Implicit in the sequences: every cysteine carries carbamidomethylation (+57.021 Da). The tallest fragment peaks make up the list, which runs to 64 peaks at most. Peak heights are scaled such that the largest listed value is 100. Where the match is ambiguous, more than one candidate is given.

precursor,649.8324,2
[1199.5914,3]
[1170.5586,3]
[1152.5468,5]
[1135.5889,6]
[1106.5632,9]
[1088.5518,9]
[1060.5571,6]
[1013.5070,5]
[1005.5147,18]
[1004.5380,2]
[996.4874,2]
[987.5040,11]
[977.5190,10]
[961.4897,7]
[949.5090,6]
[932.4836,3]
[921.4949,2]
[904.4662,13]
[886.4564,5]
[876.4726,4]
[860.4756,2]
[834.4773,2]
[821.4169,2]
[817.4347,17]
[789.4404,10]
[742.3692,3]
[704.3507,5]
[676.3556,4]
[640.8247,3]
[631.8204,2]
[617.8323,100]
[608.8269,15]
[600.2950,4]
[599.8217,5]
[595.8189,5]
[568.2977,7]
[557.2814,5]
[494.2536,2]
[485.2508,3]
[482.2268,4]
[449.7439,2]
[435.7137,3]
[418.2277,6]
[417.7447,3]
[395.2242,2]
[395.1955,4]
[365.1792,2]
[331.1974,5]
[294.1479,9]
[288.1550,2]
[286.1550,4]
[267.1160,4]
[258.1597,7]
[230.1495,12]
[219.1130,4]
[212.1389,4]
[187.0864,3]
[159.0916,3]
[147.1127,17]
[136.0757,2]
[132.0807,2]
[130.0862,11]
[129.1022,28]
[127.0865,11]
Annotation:
y_1: 147.1127
y_2: 294.1479
y_3: 395.1955
y_4: 482.2268
y_7^2+: 449.7439
y_8: 1013.5070
y_9: 1199.5914
y_9^2+: 600.2950
b_2: 286.1550
b_4: 557.2814
b_5: 704.3507
b_6: 817.4347
b_7: 904.4662
b_8: 1005.5147
b_9: 1152.5468
y_1-18: 129.1022
y_1-17: 130.0862
y_2-64: 230.1495
y_3-64: 331.1974
y_4-64: 418.2277
y_7-64: 834.4773
y_7-64^2+: 417.7447
y_8-64: 949.5090
y_8-17: 996.4874
y_9-64: 1135.5889
y_9-64^2+: 568.2977
b_7-18: 886.4564
b_8-18: 987.5040
b_8-18^2+: 494.2536
b_9-64: 1088.5518
a_2: 258.1597
a_5: 676.3556
a_6: 789.4404
a_7: 876.4726
a_8: 977.5190
p-64^2+: 617.8323
p-18^2+: 640.8247
imm(W): 159.0916
Peptide matches:
1) VWDRFLSTM[Oxidation]K	99%
Modifications: oxidation on M9
Calculated mass: 1297.6489 Da
Precursor mass error: +1.0 ppm
Matched intensity: 78%
Bond coverage: 9 of 9
Order not shown by the fragments: none

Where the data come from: Cleaved with trypsin. Acquisition details: instrument Orbitrap Exploris 480, fragmentation HCD.